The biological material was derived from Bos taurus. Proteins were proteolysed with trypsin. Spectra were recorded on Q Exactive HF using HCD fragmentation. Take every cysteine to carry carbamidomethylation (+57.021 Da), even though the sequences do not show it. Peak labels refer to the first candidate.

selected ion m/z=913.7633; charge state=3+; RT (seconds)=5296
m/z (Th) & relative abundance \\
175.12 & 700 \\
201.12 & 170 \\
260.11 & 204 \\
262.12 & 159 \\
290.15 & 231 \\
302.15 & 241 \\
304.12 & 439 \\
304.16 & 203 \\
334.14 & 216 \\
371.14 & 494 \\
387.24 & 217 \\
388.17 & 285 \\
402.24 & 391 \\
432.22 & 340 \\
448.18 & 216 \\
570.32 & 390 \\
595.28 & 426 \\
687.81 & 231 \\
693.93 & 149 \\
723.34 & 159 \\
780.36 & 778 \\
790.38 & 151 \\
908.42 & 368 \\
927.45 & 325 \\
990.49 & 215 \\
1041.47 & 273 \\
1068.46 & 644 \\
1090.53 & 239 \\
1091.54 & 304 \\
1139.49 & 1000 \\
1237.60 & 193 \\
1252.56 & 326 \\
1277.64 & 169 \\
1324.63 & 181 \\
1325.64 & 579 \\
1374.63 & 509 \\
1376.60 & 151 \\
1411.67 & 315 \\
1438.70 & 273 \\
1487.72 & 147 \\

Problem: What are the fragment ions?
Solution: y1 at 175.12, internal NF at 262.12, y2 at 304.16, internal FAD at 334.14, y3 at 432.22, internal NFAD at 448.18, y4 at 595.28, b12²⁺ at 687.81, y5 at 723.34, y6 at 780.36, y7 at 908.42, b8 at 927.45, b9 at 1041.47, y8 at 1068.46, y9 at 1139.49, y10 at 1252.56, b12 at 1374.63, b13 at 1487.72

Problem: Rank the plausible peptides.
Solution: {"VNVHFCGINFADILACQGQYQER": "confident"}